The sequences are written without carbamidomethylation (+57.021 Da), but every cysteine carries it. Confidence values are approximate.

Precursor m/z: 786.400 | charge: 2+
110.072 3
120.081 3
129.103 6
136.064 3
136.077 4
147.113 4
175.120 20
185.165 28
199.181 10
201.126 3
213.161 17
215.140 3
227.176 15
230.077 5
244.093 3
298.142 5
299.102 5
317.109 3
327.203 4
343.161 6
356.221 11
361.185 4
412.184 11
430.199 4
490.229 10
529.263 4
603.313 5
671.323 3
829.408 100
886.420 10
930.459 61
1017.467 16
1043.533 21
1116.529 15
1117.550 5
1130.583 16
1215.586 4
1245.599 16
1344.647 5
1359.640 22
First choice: VLNDSLTPEIEADR 0.99
Modified residues: none | Formula: C66H110N18O26 | Share of listed intensity explained: 73% | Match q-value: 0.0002 | Taxon: Mus musculus | Neutral mass: 1570.785 Da
Explained peaks: 175.120: y1, 185.165: a2, 201.126: int(SL), 213.161: b2, 215.140: int(LT), 230.077: int(ND), 299.102: int(NDS-H2O), 317.109: int(NDS), 327.203: b3, 343.161: int(LND), 361.185: y3, 490.229: y4, 529.263: b5, 603.313: y5, 671.323: y12-H2O^2, 829.408: y7, 930.459: y8, 1043.533: y9, 1130.583: y10, 1245.599: y11, 1359.640: y12

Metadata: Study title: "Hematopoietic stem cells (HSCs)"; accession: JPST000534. The origin of the sample is Mus musculus. Sample conditions: material: hematopoietic stem cells. The digest was prepared with trypsin. Spectra from Orbitrap Fusion Lumos.